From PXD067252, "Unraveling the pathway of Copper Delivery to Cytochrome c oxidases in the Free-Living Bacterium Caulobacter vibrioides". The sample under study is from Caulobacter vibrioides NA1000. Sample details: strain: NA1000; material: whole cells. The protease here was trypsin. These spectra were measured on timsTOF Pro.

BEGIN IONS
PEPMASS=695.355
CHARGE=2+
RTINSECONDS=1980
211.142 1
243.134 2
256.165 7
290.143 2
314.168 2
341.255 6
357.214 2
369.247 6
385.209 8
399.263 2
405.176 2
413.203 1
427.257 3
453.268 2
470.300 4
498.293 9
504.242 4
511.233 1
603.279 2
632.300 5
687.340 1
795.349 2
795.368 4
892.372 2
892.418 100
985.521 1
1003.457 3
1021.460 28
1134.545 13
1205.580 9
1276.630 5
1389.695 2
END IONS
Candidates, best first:
* LAALEPYQVDDR - very strong
Modified residues: none; Chemical formula: C61H96N16O21; Share of listed intensity explained: 90%; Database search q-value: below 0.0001; Protein match: Ornithine carbamoyltransferase (argF, Q9A653); Position in protein: 242-253; Precursor neutral mass: 1388.695 Da
Ions assigned:
| m/z | ion |
|---|---|
| 290.143 | y2 |
| 405.176 | y3 |
| 504.242 | y4 |
| 632.300 | y5 |
| 795.368 | y6 |
| 892.418 | y7 |
| 1021.460 | y8 |
| 511.233 | y8++ |
| 1134.545 | y9 |
| 1205.580 | y10 |
| 256.165 | b3 |
| 369.247 | b4 |
| 498.293 | b5 |
| 1003.457 | y8-H2O |
| 341.255 | a4 |
| 470.300 | a5 |
| 1389.695 | p |
| 243.134 | LE internal |
| 385.209 | AALE internal |
| 603.279 | PYQVD internal |